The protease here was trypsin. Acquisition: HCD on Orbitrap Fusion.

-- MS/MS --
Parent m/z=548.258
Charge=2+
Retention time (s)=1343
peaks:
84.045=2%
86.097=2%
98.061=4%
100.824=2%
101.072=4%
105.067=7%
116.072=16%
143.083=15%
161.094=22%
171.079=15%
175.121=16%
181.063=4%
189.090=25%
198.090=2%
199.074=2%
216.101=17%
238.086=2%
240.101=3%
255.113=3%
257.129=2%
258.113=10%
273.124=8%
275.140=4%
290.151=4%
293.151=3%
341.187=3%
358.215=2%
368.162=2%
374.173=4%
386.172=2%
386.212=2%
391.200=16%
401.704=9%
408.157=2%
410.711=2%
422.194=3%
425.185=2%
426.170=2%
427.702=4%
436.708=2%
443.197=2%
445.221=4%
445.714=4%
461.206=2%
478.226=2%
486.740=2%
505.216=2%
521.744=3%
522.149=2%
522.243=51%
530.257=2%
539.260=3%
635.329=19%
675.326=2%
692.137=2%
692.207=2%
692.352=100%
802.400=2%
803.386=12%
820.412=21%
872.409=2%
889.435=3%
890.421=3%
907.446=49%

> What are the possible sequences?
STSQGIMTDR
How sure: 0.99
Lower-ranked matches: none found

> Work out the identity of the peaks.
84.045 imm(Q-NH3); 86.097 imm(L/I); 101.072 imm(Q); 161.094 a2; 171.079 b2-H2O; 175.121 y1; 189.090 b2; 198.090 internal SQ-H2O; 216.101 internal SQ; 258.113 b3-H2O; 273.124 y2-NH3; 290.151 y2; 374.173 y3-NH3; 386.172 b4-H2O; 386.212 internal SQGI; 391.200 y3; 401.704 y7-H2O(2+); 410.711 y7(2+); 443.197 b5-H2O; 445.221 y8-H2O(2+); 445.714 y8-NH3(2+); 461.206 b5; 505.216 y4-NH3; 522.243 y4; 539.260 precursor-H2O(2+); 635.329 y5; 675.326 y6-NH3; 692.352 y6; 802.400 y7-H2O; 803.386 y7-NH3; 820.412 y7; 889.435 y8-H2O; 890.421 y8-NH3; 907.446 y8

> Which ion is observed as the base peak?
m/z: 692.352 | Ion: y6 | Description: the last 6 residues (GIMTDR), charge 1+